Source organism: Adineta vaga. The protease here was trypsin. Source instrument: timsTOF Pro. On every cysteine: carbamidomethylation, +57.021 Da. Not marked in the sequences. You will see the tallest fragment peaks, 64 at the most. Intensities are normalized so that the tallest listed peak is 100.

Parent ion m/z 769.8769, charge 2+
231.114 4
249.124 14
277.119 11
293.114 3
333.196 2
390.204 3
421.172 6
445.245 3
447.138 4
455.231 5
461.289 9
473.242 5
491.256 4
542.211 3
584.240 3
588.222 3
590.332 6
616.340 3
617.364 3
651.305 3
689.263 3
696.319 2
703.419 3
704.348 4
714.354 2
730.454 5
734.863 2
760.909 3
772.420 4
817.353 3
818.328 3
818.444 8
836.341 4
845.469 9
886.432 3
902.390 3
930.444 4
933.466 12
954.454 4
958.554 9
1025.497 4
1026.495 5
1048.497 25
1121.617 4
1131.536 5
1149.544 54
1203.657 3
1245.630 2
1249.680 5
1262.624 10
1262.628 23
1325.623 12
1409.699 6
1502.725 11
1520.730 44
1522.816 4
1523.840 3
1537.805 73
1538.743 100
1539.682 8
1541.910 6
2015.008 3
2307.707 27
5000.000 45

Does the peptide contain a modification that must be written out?
None to report.

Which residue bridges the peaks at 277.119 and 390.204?
The match is leucine or isoleucine (L/I): gap 113.085, residue mass 113.084.

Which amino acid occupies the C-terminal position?
K, that is, lysine.

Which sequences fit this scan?
* EFLSDDELEKWK | firm, 98%

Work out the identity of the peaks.
1538.74 = parent; 1149.54 = y9; 1262.63 = y10; 249.12 = a2; 277.12 = b2; 461.29 = y3; 590.33 = y4; 1409.70 = y11; 1131.54 = y9-18; 447.14 = internal SDDE; 836.34 = b7; 390.20 = b3; 818.33 = b7-18; 703.42 = y5; 333.20 = y2

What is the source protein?
Uncharacterized protein (EDS130_LOCUS15119, A0A814H8B1, Adineta ricciae), residues 124 to 135 (shared; other genes: 3).